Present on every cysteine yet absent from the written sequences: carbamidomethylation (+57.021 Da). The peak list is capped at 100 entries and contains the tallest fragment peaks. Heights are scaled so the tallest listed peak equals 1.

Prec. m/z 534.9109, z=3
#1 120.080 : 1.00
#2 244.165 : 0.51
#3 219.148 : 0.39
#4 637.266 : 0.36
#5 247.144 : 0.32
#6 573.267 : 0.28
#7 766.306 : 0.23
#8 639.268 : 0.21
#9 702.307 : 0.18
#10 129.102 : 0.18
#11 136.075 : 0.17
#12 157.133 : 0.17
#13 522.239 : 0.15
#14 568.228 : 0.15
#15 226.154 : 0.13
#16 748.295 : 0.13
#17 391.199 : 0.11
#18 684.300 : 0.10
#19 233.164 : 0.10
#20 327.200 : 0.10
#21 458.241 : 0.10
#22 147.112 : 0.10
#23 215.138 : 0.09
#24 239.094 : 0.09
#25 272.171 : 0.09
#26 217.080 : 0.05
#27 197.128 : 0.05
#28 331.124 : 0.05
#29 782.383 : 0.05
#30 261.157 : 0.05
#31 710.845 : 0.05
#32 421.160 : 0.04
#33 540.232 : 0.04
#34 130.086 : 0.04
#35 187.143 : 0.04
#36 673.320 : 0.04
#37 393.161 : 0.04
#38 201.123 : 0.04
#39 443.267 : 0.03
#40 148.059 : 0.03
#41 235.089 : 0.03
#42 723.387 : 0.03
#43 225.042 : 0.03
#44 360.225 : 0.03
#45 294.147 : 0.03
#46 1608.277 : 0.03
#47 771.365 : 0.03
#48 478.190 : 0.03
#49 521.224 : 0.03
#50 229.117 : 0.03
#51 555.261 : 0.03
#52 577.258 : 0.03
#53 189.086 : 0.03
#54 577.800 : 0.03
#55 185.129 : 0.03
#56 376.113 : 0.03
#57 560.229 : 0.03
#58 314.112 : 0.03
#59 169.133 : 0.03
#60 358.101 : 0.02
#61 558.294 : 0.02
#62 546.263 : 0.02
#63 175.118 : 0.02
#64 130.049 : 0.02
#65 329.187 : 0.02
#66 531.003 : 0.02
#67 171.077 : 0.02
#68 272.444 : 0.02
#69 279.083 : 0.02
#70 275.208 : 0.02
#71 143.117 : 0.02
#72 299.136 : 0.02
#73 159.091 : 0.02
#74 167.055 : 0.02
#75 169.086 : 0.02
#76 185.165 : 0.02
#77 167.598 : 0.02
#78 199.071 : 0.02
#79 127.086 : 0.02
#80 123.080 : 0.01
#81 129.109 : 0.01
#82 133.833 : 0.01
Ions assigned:
120.08  immonium F
129.10  y1-H2O
130.09  y1-NH3
147.11  y1
187.14  IT-CO internal
189.09  TD-CO internal
197.13  IT-H2O internal
199.07  TD-H2O internal
215.14  IT internal
217.08  TD internal
219.15  a2
226.15  y2-H2O
233.16  FI-CO internal
244.17  y2
247.14  b2
261.16  FI internal
279.08  MM(ox) internal
327.20  y3-CH4SO
331.12  TDN internal
360.23  b3
376.11  EDM internal
391.20  y3
443.27  b4-H2O
458.24  y4-CH4SO
478.19  TDNF internal
522.24  y4
558.29  b5-H2O
573.27  y5-CH4SO
637.27  y5
673.32  b6-NH3
702.31  y6-CH4SO
748.30  y6-H2O
766.31  y6
Leading candidate: VFITDNFEDMM(ox)PK [98%]
Elemental formula: C71H107N15O23S2; Theoretical neutral mass: 1601.7106 Da; Mass error: +0.2 ppm; Share of listed intensity explained: 71%; Cleavages seen: 8 of 12; Protein match: HSP90B (MEDL_30224, A0A8S3SEB5); Location: 80-92

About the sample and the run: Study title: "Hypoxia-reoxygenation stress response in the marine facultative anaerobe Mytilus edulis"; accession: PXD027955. The sample comes from Mytilus edulis. Conditions of this sample: material: digestive gland mitochondria; extract: phosphoprotein enrichment; treatment: hypoxia-reoxygenation (10 min anoxia, 15 min reoxygenation). The proteins underwent trypsin digestion. The spectra were recorded on Q Exactive.